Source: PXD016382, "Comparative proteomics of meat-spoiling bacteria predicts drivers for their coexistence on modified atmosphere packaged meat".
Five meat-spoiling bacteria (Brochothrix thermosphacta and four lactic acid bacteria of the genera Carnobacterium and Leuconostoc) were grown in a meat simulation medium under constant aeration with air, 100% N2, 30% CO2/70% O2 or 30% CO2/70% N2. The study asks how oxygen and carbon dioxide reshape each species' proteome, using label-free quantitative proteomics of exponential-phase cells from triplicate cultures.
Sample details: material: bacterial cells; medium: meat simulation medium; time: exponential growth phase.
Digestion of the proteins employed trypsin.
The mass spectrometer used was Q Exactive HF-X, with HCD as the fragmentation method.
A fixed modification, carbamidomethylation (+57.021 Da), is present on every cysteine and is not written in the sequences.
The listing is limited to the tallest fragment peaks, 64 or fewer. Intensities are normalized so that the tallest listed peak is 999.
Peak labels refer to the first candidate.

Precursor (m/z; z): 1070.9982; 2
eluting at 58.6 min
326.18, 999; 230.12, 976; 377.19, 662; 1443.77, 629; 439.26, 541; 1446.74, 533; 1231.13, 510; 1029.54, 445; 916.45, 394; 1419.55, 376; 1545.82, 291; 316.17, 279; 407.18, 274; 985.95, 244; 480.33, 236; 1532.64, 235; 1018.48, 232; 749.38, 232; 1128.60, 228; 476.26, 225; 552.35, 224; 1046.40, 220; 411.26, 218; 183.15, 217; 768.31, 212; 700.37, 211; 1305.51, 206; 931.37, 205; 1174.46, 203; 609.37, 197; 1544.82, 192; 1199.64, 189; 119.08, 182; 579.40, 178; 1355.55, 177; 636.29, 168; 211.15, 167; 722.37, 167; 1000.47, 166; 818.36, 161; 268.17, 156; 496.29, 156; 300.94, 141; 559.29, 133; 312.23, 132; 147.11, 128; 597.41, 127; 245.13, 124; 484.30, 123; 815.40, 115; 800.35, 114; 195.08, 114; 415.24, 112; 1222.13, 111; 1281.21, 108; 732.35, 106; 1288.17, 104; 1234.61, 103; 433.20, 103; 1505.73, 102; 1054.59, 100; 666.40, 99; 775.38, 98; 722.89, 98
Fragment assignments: y1 at 147.11, b3 at 268.17, y4 at 433.20, b5 at 496.29, b6 at 609.37, y7 at 768.31, y8 at 931.37, y17²⁺ at 985.95, y9 at 1046.40, y10 at 1174.46, y11 at 1305.51, y12-CH4SO at 1355.55, y12 at 1419.55, y13 at 1532.64
Putative IDs:
1) GIPLDIINMQDYGMM(ox)NGDK, 50%
2) GIPLDIINMQDYGM(ox)MNGDK, 35%
The site of the modification is ambiguous.
Precursor neutral mass: 2139.982 Da
Likely co-fragmented peptide: VVLVSVVPNIDTSVCAIQTK, charge 2, m/z 1071.61; its peaks: b3 at 312.23, b6 at 597.41, y13 at 1446.74, y14 at 1545.82